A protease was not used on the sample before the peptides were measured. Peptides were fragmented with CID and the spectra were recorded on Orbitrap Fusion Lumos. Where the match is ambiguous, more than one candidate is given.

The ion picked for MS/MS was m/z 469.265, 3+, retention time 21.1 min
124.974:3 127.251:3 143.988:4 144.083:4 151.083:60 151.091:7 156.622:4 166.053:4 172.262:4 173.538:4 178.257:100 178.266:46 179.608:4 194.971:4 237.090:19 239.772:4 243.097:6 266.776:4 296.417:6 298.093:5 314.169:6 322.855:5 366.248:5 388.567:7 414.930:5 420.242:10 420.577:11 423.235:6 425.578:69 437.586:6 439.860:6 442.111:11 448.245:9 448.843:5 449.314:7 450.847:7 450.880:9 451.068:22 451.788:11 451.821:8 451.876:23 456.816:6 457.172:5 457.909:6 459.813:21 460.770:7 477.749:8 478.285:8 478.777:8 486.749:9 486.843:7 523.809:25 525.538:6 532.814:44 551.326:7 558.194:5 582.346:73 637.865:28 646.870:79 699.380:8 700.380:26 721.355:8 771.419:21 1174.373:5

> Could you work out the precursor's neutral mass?
1404.773 Da, the result of (m/z minus 1.00728) times 3.

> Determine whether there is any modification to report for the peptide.
Yes, as follows: acetylation on the N-terminus.

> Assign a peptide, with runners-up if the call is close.
(+42.01)-AEVEQKKKRTF
Confidence: 99%
Close rivals: none found

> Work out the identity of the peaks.
b2 (243.097) | a3 (314.169) | y9+++ (388.567) | y3 (423.235) | y8-H2O++ (523.809) | y8++ (532.814) | y4 (551.326) | y9++ (582.346) | y10-H2O++ (637.865) | y10++ (646.870)